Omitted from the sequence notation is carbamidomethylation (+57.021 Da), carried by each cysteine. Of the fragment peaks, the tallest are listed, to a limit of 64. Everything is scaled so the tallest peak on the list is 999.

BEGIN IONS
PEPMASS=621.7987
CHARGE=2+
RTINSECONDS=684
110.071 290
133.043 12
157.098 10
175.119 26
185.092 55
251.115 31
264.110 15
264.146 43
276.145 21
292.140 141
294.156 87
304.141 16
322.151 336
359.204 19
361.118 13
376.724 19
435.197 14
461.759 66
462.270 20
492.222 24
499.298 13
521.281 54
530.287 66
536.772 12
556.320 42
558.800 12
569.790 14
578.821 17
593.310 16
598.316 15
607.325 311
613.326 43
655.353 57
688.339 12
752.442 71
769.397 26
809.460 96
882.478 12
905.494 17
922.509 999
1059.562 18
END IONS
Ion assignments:
| m/z | ion |
|---|---|
| 175.12 | y1 +R |
| 359.20 | y3 +PS |
| 655.35 | y6 +PAQ |
| 769.40 | y7 +N |
| 882.48 | y8 +L |
| 361.12 | b3 +AEC |
| 133.04 | imm(C(cam)) |
Ranking:
- AECLNPAQPSR, probability 0.90
Modified residues: only the fixed ones | Bond coverage: 5 of 10 | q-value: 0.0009 | Precursor neutral mass: 1241.583 Da | Order not shown by the fragments: A1-C3, P6-Q8, P9-S10

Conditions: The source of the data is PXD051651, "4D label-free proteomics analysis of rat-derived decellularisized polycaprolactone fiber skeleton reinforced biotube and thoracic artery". Biological source: Rattus norvegicus. Sample details: material: decellularized polycaprolactone fiber reinforced biotube. Enzymatic digestion was performed using trypsin. Note that the data were acquired on Orbitrap Fusion with HCD fragmentation.